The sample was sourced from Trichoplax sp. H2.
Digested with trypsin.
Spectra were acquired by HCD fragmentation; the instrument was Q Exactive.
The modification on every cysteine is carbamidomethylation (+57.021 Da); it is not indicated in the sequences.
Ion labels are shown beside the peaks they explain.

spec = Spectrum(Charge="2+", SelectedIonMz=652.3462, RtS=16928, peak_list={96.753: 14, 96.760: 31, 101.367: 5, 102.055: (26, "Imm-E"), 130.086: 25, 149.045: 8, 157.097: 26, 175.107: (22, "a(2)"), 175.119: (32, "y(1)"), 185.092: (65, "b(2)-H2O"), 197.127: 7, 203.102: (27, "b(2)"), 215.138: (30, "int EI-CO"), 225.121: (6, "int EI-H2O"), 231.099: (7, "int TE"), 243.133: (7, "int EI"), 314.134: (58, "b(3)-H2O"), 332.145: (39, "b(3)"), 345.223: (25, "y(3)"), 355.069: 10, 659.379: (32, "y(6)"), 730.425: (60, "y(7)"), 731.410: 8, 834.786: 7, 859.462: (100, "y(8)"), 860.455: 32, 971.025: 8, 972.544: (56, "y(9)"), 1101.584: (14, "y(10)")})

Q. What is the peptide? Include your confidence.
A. TTEIEANSIAVR [secure]

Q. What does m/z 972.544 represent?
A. The peak at m/z 972.544 belongs to y(9), i.e. the last 9 residues (IEANSIAVR), charge 1+.

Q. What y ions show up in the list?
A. y1, y3, y6, y7, y8, y9 and y10.

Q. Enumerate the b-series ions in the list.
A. b2 and b3.